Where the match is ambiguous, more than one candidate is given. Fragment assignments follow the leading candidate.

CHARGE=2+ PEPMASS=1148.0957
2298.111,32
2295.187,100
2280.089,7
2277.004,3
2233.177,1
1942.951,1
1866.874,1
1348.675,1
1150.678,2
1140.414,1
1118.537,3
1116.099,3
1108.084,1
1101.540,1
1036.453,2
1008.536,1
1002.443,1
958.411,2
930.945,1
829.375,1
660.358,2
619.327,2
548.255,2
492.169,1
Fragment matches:
829.375  b(7)-H2O
958.411  b(8)-H2O
1116.099  precursor-CH4SO++
2295.187  precursor
Rank 1: TDLEM[+15.9949]QIEGLKEELAYLRK
How sure: low

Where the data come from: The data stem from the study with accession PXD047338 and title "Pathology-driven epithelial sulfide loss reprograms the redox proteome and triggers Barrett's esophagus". Taxonomy: Homo sapiens. The peptides come from proteins digested with trypsin. Spectrometer: timsTOF Pro 2.